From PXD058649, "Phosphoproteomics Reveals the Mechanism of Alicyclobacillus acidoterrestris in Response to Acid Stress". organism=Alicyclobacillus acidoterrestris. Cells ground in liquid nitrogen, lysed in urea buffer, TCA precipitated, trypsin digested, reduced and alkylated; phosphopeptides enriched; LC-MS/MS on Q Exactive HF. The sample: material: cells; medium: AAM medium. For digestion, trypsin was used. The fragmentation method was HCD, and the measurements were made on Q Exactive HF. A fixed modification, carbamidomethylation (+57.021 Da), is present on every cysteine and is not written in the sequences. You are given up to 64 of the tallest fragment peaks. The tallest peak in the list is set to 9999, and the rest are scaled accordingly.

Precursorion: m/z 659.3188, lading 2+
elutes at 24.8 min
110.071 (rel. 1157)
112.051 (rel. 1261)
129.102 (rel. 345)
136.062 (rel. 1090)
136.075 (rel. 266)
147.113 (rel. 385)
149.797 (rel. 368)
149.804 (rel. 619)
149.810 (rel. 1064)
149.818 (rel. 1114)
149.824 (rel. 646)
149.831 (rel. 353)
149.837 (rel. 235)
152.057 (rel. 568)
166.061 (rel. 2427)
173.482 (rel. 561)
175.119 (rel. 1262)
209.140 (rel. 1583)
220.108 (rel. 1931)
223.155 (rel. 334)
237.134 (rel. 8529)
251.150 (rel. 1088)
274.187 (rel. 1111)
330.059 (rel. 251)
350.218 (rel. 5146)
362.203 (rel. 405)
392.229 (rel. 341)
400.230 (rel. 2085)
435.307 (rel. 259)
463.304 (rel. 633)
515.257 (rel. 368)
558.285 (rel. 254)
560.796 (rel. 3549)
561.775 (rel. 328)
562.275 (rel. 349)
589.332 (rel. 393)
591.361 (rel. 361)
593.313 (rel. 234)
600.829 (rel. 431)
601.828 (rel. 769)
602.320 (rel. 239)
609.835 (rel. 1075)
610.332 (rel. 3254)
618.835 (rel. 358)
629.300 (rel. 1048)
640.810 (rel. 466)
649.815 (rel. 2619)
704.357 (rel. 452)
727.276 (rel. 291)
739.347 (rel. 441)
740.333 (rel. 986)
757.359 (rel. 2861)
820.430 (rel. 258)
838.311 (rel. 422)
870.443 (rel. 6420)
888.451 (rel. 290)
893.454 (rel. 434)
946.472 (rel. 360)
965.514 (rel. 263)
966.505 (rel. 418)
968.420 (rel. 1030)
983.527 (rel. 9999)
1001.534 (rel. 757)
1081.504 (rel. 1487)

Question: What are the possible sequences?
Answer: VHLIQNDGS[+79.9663]VR
How sure: confident

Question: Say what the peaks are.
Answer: 175.119 y1, 274.187 y2, 727.276 y6, 968.420 y8, 1081.504 y9, 237.134 b2, 350.218 b3, 463.304 b4, 591.361 b5, 820.430 b7, 400.230 y4-H3PO4, 515.257 y5-H3PO4, 629.300 y6-H3PO4, 757.359 y7-H3PO4, 838.311 y7-NH3, 870.443 y8-H3PO4, 983.527 y9-H3PO4, 560.796 y10-H3PO4++, 946.472 b9-H3PO4, 209.140 a2, 435.307 a4, 610.332 precursor-H3PO4++, 223.155 internal-HL-CO, 251.150 internal-HL, 110.071 imm. H

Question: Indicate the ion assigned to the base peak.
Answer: Ion: y9-H3PO4. m/z: 983.527. Corresponds to the last 9 residues (LIQNDGSVR), charge 1+ after loss of phosphoric acid.

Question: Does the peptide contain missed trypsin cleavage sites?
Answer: Missed sites: 0.

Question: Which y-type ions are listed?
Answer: y1, y2, y6, y8 and y9.

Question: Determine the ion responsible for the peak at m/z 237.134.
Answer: m/z 237.134, ion b2, the first 2 residues (VH), charge 1+.